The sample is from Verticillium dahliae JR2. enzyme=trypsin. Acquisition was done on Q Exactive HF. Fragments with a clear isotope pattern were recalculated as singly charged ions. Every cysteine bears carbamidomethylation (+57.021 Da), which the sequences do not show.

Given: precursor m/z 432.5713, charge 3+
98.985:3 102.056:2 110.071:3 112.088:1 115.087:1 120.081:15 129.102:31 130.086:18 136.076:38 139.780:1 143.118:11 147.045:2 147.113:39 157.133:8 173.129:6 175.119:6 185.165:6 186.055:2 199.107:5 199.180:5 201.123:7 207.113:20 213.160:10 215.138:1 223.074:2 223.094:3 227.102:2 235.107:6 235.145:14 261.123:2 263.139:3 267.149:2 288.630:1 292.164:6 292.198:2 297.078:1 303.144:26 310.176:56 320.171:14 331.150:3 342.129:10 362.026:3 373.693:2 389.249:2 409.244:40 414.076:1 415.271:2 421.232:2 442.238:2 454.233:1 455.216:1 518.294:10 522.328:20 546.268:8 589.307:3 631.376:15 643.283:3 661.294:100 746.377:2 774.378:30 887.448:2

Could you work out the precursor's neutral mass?
Applying (m/z − 1.00728) × 3 yields 1294.692 Da.

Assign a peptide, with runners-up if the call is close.
YRPEDLIVYK
Match confidence: 99%
Alternative assignments: nothing close

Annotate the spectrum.
b5 = 661.294, y2 = 310.176, y3 = 409.244, y1 = 147.113, immonium Y = 136.076, y1-H2O = 129.102, b6 = 774.378, b2-NH3 = 303.144, y4 = 522.328, y1-NH3 = 130.086, b2 = 320.171, internal VY-CO = 235.145, internal PED = 342.129, internal IV = 213.160, b4 = 546.268, internal IV-CO = 185.165, y2-H2O = 292.164, internal PE-CO = 199.107, b5-H2O = 643.283, b5++ = 331.150, internal VY = 263.139, a6 = 746.377, internal PE = 227.102, immonium E = 102.056, immonium R-NH3 = 112.088, internal PEDL = 455.216

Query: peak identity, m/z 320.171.
m/z 320.171, ion b2, the first 2 residues (YR), charge 1+.

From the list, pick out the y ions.
y1, y2, y3 and y4.